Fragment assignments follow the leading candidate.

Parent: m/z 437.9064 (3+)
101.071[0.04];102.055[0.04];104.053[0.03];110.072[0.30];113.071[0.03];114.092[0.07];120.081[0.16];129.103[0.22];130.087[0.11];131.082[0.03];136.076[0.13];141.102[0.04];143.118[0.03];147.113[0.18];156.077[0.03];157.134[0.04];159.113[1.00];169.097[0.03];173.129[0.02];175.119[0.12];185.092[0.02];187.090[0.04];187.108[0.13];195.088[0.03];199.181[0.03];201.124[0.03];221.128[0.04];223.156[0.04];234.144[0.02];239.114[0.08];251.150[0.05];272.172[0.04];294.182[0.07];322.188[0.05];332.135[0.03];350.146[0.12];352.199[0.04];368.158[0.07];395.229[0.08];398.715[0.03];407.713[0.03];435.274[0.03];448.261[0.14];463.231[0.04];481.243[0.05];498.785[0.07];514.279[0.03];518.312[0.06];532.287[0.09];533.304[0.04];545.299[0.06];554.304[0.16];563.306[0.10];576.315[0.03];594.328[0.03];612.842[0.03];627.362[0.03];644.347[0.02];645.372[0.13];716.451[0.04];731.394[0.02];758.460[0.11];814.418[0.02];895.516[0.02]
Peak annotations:
mz,ion
102.055,immonium E
110.072,immonium H
120.081,immonium F
129.103,y1-H2O
130.087,y1-NH3
147.113,y1
159.113,a2
169.097,b2-H2O
187.108,b2
223.156,int(HI-CO)
239.114,int(TH)
251.150,int(HI)
294.182,y2
350.146,int(ETH-H2O)
352.199,int(THI)
368.158,int(ETH)
395.229,y3
448.261,y7++
481.243,int(ETHI)
498.785,y8++
514.279,y4-H2O
532.287,y4
554.304,y9-H2O++
563.306,y9++
612.842,y10++
627.362,y5-H2O
645.372,y5
758.460,y6
895.516,y7
First choice: SVETHIIHTFK
Confidence: firm
Modified residues: none; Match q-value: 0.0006; Taxon: Gallus gallus; Precursor neutral mass: 1310.697 Da

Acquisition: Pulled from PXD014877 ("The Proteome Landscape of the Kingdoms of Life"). Experimental condition: organism: Gallus gallus; fraction: high-pH fraction 7. Digestion of the proteins employed trypsin. Acquired on Q Exactive with HCD.